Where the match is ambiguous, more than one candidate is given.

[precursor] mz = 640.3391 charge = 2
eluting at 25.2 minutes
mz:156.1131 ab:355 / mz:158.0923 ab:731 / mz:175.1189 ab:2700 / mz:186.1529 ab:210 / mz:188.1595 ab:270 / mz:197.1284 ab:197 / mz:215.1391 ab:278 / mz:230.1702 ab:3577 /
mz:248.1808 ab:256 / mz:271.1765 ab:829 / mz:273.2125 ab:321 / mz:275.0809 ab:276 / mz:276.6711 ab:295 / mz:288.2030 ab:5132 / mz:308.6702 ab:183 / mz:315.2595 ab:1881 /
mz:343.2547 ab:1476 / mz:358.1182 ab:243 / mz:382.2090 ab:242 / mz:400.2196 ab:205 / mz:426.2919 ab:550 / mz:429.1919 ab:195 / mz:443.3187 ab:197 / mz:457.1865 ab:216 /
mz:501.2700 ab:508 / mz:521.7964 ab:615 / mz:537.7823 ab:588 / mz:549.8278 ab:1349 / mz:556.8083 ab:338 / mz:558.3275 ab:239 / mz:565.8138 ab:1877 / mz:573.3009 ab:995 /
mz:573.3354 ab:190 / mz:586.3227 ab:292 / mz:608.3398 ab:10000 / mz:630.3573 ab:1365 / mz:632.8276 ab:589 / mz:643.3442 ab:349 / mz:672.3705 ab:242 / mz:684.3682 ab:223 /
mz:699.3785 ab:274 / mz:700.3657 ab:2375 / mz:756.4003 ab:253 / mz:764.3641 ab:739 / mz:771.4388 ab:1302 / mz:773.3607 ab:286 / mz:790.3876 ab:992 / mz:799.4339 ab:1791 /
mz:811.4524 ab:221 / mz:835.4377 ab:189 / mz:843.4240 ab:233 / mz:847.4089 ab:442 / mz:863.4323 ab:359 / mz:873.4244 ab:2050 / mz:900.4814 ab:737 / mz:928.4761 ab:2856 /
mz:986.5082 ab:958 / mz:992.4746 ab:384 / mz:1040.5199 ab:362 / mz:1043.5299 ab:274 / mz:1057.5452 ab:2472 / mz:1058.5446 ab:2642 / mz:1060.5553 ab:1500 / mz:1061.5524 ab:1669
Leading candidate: (+229.16)-LM(+15.99)C(+57.02)GGVEIR
Est. probability: 99%
Alternative assignments: none close
Modifications: a TMT 6/10/11-plex tag on the N-terminus, oxidation on M2 and carbamidomethylation on C3
Elemental formula: C50[13C]4H95N14[15N]O16S2
Mass error: +0.7 ppm
Backbone bonds with an ion: 8 of 8
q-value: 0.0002
Organism: Rattus norvegicus
Neutral mass: 1278.664 Da
What each peak is:
  158.0923 y1-NH3
  175.1189 y1
  230.1702 whole tag
  271.1765 y2-NH3
  275.0809 int. C(+57.02)GG
  288.2030 y2
  315.2595 a1
  343.2547 b1
  400.2196 y3-NH3
  426.2919 b2-CH4SO
  573.3354 y5
  586.3227 b3-CH4SO
  608.3398 parent-CH4SO++
  630.3573 y6
  643.3442 b4-CH4SO
  700.3657 b5-CH4SO
  764.3641 b5
  773.3607 y7-NH3
  790.3876 y7
  799.4339 b6-CH4SO
  835.4377 a6
  863.4323 b6
  873.4244 y8-CH4SO
  928.4761 b7-CH4SO
  992.4746 b7

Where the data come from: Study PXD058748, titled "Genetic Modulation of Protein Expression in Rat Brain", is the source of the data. Sampled organism(s): Rattus norvegicus. Sample conditions: material: whole brain. Digest: trypsin. Instrument = Orbitrap Fusion; fragmentation = HCD.